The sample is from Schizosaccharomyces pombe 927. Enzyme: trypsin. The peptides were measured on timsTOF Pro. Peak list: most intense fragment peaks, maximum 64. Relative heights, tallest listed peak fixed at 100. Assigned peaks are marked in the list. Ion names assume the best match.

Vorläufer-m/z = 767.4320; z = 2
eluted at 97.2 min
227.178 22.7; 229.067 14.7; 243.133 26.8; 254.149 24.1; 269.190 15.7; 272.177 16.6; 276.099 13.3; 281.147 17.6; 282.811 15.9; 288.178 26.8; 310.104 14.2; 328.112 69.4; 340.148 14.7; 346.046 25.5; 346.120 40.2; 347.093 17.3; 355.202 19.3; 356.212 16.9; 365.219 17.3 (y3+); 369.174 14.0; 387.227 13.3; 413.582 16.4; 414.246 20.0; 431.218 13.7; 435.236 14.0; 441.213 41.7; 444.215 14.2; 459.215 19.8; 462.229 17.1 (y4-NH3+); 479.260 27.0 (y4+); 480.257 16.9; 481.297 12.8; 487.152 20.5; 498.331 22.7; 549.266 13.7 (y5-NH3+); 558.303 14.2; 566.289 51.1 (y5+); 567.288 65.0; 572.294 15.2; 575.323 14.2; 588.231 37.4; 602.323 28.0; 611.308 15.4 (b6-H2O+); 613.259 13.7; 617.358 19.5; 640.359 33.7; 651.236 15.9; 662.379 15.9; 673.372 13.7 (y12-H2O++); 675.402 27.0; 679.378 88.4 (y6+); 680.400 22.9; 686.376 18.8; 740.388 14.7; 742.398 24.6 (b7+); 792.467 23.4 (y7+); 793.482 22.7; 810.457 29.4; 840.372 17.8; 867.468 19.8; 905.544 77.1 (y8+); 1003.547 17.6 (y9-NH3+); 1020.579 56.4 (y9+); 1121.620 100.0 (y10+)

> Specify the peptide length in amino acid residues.
Number of residues: 14.

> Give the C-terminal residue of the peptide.
Lysine, written K.

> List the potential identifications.
* GILETDLLLSNFAK	0.99

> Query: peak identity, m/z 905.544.
The peak at m/z 905.544 is assigned to y8+, which represents the last 8 residues (LLLSNFAK), charge 1+.

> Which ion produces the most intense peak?
Assignment for m/z 1121.620: y10+, i.e. the last 10 residues (TDLLLSNFAK), charge 1+.